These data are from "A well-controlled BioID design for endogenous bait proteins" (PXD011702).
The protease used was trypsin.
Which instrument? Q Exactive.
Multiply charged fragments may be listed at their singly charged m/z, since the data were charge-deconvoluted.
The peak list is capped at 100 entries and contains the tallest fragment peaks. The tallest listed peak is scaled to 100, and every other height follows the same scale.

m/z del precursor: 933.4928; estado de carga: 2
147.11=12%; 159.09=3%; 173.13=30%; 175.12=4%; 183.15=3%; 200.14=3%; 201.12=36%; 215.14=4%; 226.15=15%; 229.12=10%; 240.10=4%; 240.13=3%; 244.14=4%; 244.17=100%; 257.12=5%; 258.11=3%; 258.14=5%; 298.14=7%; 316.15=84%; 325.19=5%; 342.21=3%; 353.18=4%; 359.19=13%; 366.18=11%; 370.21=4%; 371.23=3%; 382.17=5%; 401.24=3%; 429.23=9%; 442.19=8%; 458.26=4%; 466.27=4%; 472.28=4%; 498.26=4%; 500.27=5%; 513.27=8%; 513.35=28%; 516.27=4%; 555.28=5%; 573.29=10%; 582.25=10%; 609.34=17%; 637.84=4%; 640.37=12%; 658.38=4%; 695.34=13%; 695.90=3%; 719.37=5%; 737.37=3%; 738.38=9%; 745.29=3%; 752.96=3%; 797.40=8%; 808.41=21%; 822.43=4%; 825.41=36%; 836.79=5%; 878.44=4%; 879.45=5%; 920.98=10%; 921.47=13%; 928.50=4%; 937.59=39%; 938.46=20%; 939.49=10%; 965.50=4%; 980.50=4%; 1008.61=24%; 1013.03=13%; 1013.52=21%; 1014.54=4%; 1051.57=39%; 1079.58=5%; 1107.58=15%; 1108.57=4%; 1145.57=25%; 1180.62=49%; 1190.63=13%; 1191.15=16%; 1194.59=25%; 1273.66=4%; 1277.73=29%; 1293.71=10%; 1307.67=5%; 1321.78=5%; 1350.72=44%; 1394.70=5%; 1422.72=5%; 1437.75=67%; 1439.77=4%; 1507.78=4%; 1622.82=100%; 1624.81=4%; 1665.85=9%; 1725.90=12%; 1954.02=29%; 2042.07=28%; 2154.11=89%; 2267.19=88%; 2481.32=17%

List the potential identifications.
1. SLDLSGLELLSEHLDPK | firm

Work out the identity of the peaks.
[(147.11, "y1"), (244.17, "y2"), (359.19, "y3"), (472.28, "y4"), (609.34, "y5"), (738.38, "y6"), (825.41, "y7"), (1051.57, "y9"), (1180.62, "y10"), (1293.71, "y11"), (1350.72, "y12"), (1437.75, "y13"), (719.37, "y13^2+"), (1665.85, "y15"), (201.12, "b2"), (316.15, "b3"), (429.23, "b4"), (516.27, "b5"), (573.29, "b6"), (928.50, "b9"), (1394.70, "b13"), (1507.78, "b14"), (1622.82, "b15"), (226.15, "y2-H2O"), (921.47, "y8-NH3"), (298.14, "b3-H2O"), (498.26, "b5-H2O"), (555.28, "b6-H2O"), (797.40, "b8-H2O"), (173.13, "a2"), (401.24, "a4"), (229.12, "internal-LD"), (240.13, "internal-LSG-H2O"), (258.14, "internal-LSG"), (366.18, "internal-HLD"), (371.23, "internal-LSGL")]

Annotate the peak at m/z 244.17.
Peak m/z 244.17 -> y2: the last 2 residues (PK), charge 1+.

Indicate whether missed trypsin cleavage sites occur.
None.

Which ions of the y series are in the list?
y1, y2, y3, y4, y5, y6, y7, y9, y10, y11, y12, y13 and y15.

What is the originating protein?
Leucine-rich repeat and WD repeat-containing protein 1 (LRWD1, Q9UFC0), residues 25 to 41.